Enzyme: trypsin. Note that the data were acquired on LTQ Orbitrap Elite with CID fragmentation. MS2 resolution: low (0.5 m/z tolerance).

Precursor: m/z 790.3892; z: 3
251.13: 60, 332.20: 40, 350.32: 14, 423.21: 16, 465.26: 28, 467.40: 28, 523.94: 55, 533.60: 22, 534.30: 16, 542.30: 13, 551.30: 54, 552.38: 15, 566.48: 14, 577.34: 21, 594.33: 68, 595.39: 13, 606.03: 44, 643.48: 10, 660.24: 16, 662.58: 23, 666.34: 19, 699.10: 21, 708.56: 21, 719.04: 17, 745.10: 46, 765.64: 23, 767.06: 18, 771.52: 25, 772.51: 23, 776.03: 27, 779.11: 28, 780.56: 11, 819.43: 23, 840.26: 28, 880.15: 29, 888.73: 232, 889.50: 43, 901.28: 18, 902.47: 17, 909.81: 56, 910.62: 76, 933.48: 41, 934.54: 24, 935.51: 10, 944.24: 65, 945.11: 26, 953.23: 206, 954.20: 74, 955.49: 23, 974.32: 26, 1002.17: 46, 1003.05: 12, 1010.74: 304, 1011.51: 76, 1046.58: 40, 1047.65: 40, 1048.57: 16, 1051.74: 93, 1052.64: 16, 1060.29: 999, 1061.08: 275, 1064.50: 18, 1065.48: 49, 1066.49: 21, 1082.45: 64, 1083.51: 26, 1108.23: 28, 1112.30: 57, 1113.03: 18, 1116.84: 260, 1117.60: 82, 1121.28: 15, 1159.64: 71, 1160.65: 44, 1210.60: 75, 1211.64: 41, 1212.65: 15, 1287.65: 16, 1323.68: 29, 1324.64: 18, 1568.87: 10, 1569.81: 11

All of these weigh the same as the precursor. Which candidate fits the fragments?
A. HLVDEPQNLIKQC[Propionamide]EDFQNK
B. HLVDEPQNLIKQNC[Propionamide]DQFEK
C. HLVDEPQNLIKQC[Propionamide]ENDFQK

B
In terms of matched b and y ions, the counts are 28 for A, 34 for B and 30 for C.

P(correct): 0.90
Annotation: [(1060.29, "y17++"), (1010.74, "y16++"), (1116.84, "y18++"), (888.73, "y14++"), (953.23, "y15++"), (1051.74, "y17-NH3++"), (1210.60, "y9"), (1159.64, "b10"), (594.33, "b5"), (1082.45, "y8"), (251.13, "b2"), (523.94, "b9++"), (551.30, "y4"), (1065.48, "y8-NH3"), (606.03, "y9++"), (1160.65, "b10 iso1"), (1211.64, "y9 iso1"), (933.48, "b8"), (1046.58, "b9"), (332.20, "b3-H2O"), (1323.68, "y10"), (465.26, "b4"), (467.40, "b8++"), (776.03, "y12++"), (1083.51, "y8 iso1"), (934.54, "b8 iso1"), (819.43, "b7"), (765.64, "b13++"), (662.58, "y10++"), (1066.49, "y8-NH3 iso1"), (708.56, "b12++"), (666.34, "y5"), (1324.64, "y10 iso1"), (552.38, "y4 iso1"), (595.39, "b5 iso1")]